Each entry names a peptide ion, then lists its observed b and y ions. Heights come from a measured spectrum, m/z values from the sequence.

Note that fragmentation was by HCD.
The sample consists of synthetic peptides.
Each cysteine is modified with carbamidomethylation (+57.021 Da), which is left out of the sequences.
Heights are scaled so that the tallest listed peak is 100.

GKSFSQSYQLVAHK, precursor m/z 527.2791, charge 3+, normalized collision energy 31
m/z:147.11 | height:26.4 | assignment:y1
m/z:186.12 | height:53.2 | assignment:b2
m/z:273.16 | height:9.3 | assignment:b3
m/z:284.17 | height:42.6 | assignment:y2
m/z:348.21 | height:7.3 | assignment:y6++
m/z:355.21 | height:60.8 | assignment:y3
m/z:361.68 | height:7.5 | assignment:b7++
m/z:429.75 | height:9.7 | assignment:y7++
m/z:443.21 | height:8.3 | assignment:b8++
m/z:454.28 | height:69.2 | assignment:y4
m/z:473.26 | height:14.1 | assignment:y8++
m/z:507.26 | height:16.5 | assignment:b5
m/z:563.78 | height:5.9 | assignment:b10++
m/z:567.36 | height:100.0 | assignment:y5
m/z:580.81 | height:31.7 | assignment:y10++
m/z:635.31 | height:20.4 | assignment:b6
m/z:654.34 | height:29.2 | assignment:y11++
m/z:695.42 | height:61.9 | assignment:y6
m/z:697.86 | height:45.6 | assignment:y12++
m/z:717.36 | height:8.5 | assignment:b13++
m/z:722.35 | height:47.2 | assignment:b7
m/z:858.48 | height:24.4 | assignment:y7
m/z:885.41 | height:18.2 | assignment:b8
m/z:945.52 | height:29.5 | assignment:y8
m/z:1013.47 | height:12.6 | assignment:b9
m/z:1126.55 | height:5.2 | assignment:b10
m/z:1160.61 | height:9.0 | assignment:y10

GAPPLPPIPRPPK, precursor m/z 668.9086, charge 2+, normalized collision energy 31
m/z:129.07 | height:0.4 | assignment:b2
m/z:147.11 | height:3.8 | assignment:y1
m/z:226.12 | height:5.5 | assignment:b3
m/z:244.17 | height:0.5 | assignment:y2
m/z:323.17 | height:4.6 | assignment:b4
m/z:341.22 | height:1.6 | assignment:y3
m/z:402.76 | height:1.8 | assignment:y7++
m/z:436.26 | height:8.7 | assignment:b5
m/z:451.28 | height:24.1 | assignment:y8++
m/z:533.31 | height:0.6 | assignment:b6
m/z:556.35 | height:1.8 | assignment:y10++
m/z:594.37 | height:6.1 | assignment:y5
m/z:604.88 | height:100.0 | assignment:y11++
m/z:707.46 | height:0.5 | assignment:y6
m/z:743.45 | height:0.5 | assignment:b8
m/z:804.51 | height:9.4 | assignment:y7
m/z:901.56 | height:56.2 | assignment:y8
m/z:1014.65 | height:4.4 | assignment:y9
m/z:1111.70 | height:12.8 | assignment:y10

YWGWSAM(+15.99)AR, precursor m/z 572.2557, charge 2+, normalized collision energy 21
m/z:175.12 | height:1.8 | assignment:y1
m/z:350.15 | height:44.0 | assignment:b2
m/z:407.17 | height:11.6 | assignment:b3
m/z:464.23 | height:7.0 | assignment:y4
m/z:490.72 | height:12.1 | assignment:y8++
m/z:551.26 | height:34.2 | assignment:y5
m/z:593.25 | height:7.3 | assignment:b4
m/z:680.28 | height:0.8 | assignment:b5
m/z:737.34 | height:13.4 | assignment:y6
m/z:751.32 | height:0.6 | assignment:b6
m/z:794.36 | height:100.0 | assignment:y7
m/z:980.44 | height:4.4 | assignment:y8

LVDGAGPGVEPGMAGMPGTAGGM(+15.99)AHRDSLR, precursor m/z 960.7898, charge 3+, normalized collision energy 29
m/z:175.12 | height:3.1 | assignment:y1
m/z:213.16 | height:7.0 | assignment:b2
m/z:328.19 | height:3.2 | assignment:b3
m/z:375.24 | height:10.1 | assignment:y3
m/z:385.21 | height:4.9 | assignment:b4
m/z:456.25 | height:4.3 | assignment:b5
m/z:513.27 | height:5.7 | assignment:b6
m/z:667.34 | height:6.1 | assignment:b8
m/z:721.35 | height:15.3 | assignment:y14++
m/z:766.41 | height:7.8 | assignment:b9
m/z:815.38 | height:9.7 | assignment:y16++
m/z:850.90 | height:11.4 | assignment:y17++
m/z:895.45 | height:6.8 | assignment:b10
m/z:916.42 | height:4.0 | assignment:y18++
m/z:944.93 | height:4.1 | assignment:y19++
m/z:993.46 | height:100.0 | assignment:y20++
m/z:1057.98 | height:40.9 | assignment:y21++
m/z:1107.51 | height:8.5 | assignment:y22++
m/z:1136.03 | height:7.1 | assignment:y23++
m/z:1184.55 | height:34.7 | assignment:y24++
m/z:1213.06 | height:32.3 | assignment:y25++
m/z:1248.58 | height:3.1 | assignment:y26++
m/z:1277.09 | height:3.9 | assignment:y27++
m/z:1334.60 | height:12.7 | assignment:y28++

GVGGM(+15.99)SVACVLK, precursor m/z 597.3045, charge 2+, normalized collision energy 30
m/z:147.11 | height:44.3 | assignment:y1
m/z:157.10 | height:29.6 | assignment:b2
m/z:214.12 | height:8.8 | assignment:b3
m/z:260.20 | height:23.5 | assignment:y2
m/z:271.14 | height:4.9 | assignment:b4
m/z:359.27 | height:13.3 | assignment:y3
m/z:418.18 | height:3.9 | assignment:b5
m/z:462.24 | height:8.8 | assignment:y8++
m/z:490.75 | height:3.6 | assignment:y9++
m/z:519.30 | height:23.1 | assignment:y4
m/z:568.79 | height:3.9 | assignment:y11++
m/z:590.33 | height:100.0 | assignment:y5
m/z:689.40 | height:32.0 | assignment:y6
m/z:776.43 | height:74.5 | assignment:y7
m/z:923.47 | height:12.4 | assignment:y8
m/z:934.41 | height:3.2 | assignment:b10
m/z:980.49 | height:11.2 | assignment:y9
m/z:1037.51 | height:65.0 | assignment:y10

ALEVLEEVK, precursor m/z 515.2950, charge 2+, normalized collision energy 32
m/z:147.11 | height:14.7 | assignment:y1
m/z:185.13 | height:62.2 | assignment:b2
m/z:246.18 | height:18.0 | assignment:y2
m/z:309.18 | height:4.4 | assignment:y5++
m/z:314.17 | height:22.2 | assignment:b3
m/z:375.22 | height:14.7 | assignment:y3
m/z:413.24 | height:3.2 | assignment:b4
m/z:504.27 | height:22.8 | assignment:y4
m/z:617.35 | height:52.2 | assignment:y5
m/z:716.42 | height:58.4 | assignment:y6
m/z:845.46 | height:100.0 | assignment:y7
m/z:958.55 | height:4.3 | assignment:y8

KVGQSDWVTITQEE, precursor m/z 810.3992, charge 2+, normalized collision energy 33
m/z:148.06 | height:64.5 | assignment:y1
m/z:228.17 | height:6.3 | assignment:b2
m/z:277.10 | height:46.1 | assignment:y2
m/z:285.19 | height:2.8 | assignment:b3
m/z:401.20 | height:6.8 | assignment:b7++
m/z:405.16 | height:31.3 | assignment:y3
m/z:413.25 | height:12.1 | assignment:b4
m/z:450.73 | height:3.7 | assignment:b8++
m/z:500.28 | height:12.0 | assignment:b5
m/z:501.26 | height:24.4 | assignment:b9++
m/z:506.21 | height:40.9 | assignment:y4
m/z:557.80 | height:2.8 | assignment:b10++
m/z:608.32 | height:17.9 | assignment:b11++
m/z:615.31 | height:38.7 | assignment:b6
m/z:619.29 | height:3.7 | assignment:y5
m/z:672.35 | height:6.4 | assignment:b12++
m/z:720.34 | height:3.9 | assignment:y6
m/z:736.87 | height:10.7 | assignment:b13++
m/z:801.39 | height:50.0 | assignment:b7
m/z:900.46 | height:100.0 | assignment:b8
m/z:1001.51 | height:82.3 | assignment:b9
m/z:1114.59 | height:70.8 | assignment:b10
m/z:1215.64 | height:22.3 | assignment:b11
m/z:1343.70 | height:9.8 | assignment:b12

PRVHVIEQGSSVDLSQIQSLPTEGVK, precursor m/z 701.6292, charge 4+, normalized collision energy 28
m/z:147.11 | height:8.0 | assignment:y1
m/z:254.16 | height:1.8 | assignment:b2
m/z:295.18 | height:2.5 | assignment:b5++
m/z:303.20 | height:6.6 | assignment:y3
m/z:315.68 | height:11.4 | assignment:y6++
m/z:351.72 | height:3.4 | assignment:b6++
m/z:353.23 | height:1.5 | assignment:b3
m/z:372.22 | height:2.4 | assignment:y7++
m/z:416.25 | height:4.8 | assignment:b7++
m/z:430.57 | height:1.0 | assignment:b12+++
m/z:432.25 | height:3.1 | assignment:y4
m/z:468.91 | height:11.9 | assignment:b13+++
m/z:479.76 | height:5.2 | assignment:y9++
m/z:480.27 | height:10.9 | assignment:b8++
m/z:490.29 | height:4.9 | assignment:b4
m/z:506.61 | height:5.9 | assignment:b14+++
m/z:508.79 | height:4.7 | assignment:b9++
m/z:533.29 | height:3.7 | assignment:y5
m/z:535.62 | height:9.5 | assignment:b15+++
m/z:536.31 | height:7.3 | assignment:y10++
m/z:552.30 | height:7.6 | assignment:b10++
m/z:578.30 | height:5.4 | assignment:b16+++
m/z:589.36 | height:7.5 | assignment:b5
m/z:595.82 | height:11.8 | assignment:b11++
m/z:616.00 | height:3.8 | assignment:b17+++
m/z:630.35 | height:86.4 | assignment:y6
m/z:645.35 | height:15.1 | assignment:b12++
m/z:687.70 | height:3.5 | assignment:b19+++
m/z:702.87 | height:100.0 | assignment:b13++
m/z:743.43 | height:18.4 | assignment:y7
m/z:759.41 | height:33.3 | assignment:b14++
m/z:802.92 | height:24.1 | assignment:b15++
m/z:830.46 | height:59.2 | assignment:y8
m/z:831.48 | height:26.5 | assignment:b7
m/z:853.45 | height:6.0 | assignment:b24+++
m/z:866.95 | height:71.8 | assignment:b16++
m/z:923.49 | height:15.1 | assignment:b17++
m/z:958.52 | height:44.9 | assignment:y9
m/z:959.54 | height:23.8 | assignment:b8
m/z:987.52 | height:3.8 | assignment:b18++
m/z:1031.04 | height:3.3 | assignment:b19++
m/z:1071.60 | height:13.3 | assignment:y10
m/z:1199.66 | height:2.2 | assignment:y11
m/z:1286.70 | height:1.6 | assignment:y12

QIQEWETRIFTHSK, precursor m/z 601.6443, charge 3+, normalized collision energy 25
m/z:147.11 | height:13.5 | assignment:y1
m/z:234.14 | height:8.9 | assignment:y2
m/z:242.15 | height:18.2 | assignment:b2
m/z:370.21 | height:3.4 | assignment:b3
m/z:371.20 | height:2.9 | assignment:y3
m/z:444.76 | height:4.9 | assignment:y7++
m/z:472.25 | height:3.0 | assignment:y4
m/z:495.28 | height:34.3 | assignment:y8++
m/z:559.80 | height:50.8 | assignment:y9++
m/z:619.32 | height:3.2 | assignment:y5
m/z:652.84 | height:70.1 | assignment:y10++
m/z:717.36 | height:85.4 | assignment:y11++
m/z:732.40 | height:6.0 | assignment:y6
m/z:781.39 | height:100.0 | assignment:y12++
m/z:828.91 | height:3.7 | assignment:b13++
m/z:837.93 | height:11.1 | assignment:y13++

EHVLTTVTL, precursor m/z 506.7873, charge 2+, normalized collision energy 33
m/z:132.10 | height:46.0 | assignment:y1
m/z:233.15 | height:100.0 | assignment:y2
m/z:267.11 | height:29.8 | assignment:b2
m/z:290.66 | height:2.8 | assignment:b5++
m/z:366.18 | height:49.9 | assignment:b3
m/z:479.26 | height:27.4 | assignment:b4
m/z:534.31 | height:3.9 | assignment:y5
m/z:580.31 | height:11.7 | assignment:b5
m/z:681.36 | height:17.6 | assignment:b6
m/z:780.43 | height:10.4 | assignment:b7
m/z:881.47 | height:5.2 | assignment:b8

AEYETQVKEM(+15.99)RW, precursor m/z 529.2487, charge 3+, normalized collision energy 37
m/z:201.09 | height:100.0 | assignment:b2
m/z:361.20 | height:11.2 | assignment:y2
m/z:383.19 | height:11.6 | assignment:y5++
m/z:432.72 | height:11.3 | assignment:y6++
m/z:496.75 | height:9.1 | assignment:y7++
m/z:508.23 | height:25.8 | assignment:y3
m/z:547.28 | height:66.4 | assignment:y8++
m/z:611.80 | height:28.4 | assignment:y9++
m/z:637.28 | height:50.3 | assignment:y4
m/z:693.33 | height:41.0 | assignment:y10++
m/z:757.85 | height:6.2 | assignment:y11++
m/z:765.37 | height:74.3 | assignment:y5
m/z:864.44 | height:46.0 | assignment:y6
m/z:992.50 | height:18.5 | assignment:y7
m/z:1093.55 | height:19.4 | assignment:y8

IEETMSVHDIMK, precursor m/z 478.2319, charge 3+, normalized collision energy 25
m/z:147.11 | height:53.2 | assignment:y1
m/z:243.13 | height:45.5 | assignment:b2
m/z:278.15 | height:7.4 | assignment:y2
m/z:391.24 | height:3.1 | assignment:y3
m/z:415.22 | height:3.9 | assignment:y7++
m/z:480.74 | height:17.0 | assignment:y8++
m/z:506.26 | height:9.6 | assignment:y4
m/z:531.26 | height:32.1 | assignment:y9++
m/z:595.78 | height:87.8 | assignment:y10++
m/z:643.32 | height:19.6 | assignment:y5
m/z:660.30 | height:100.0 | assignment:y11++
m/z:742.39 | height:8.8 | assignment:y6
m/z:829.42 | height:23.2 | assignment:y7
m/z:960.46 | height:14.1 | assignment:y8
m/z:1061.51 | height:7.2 | assignment:y9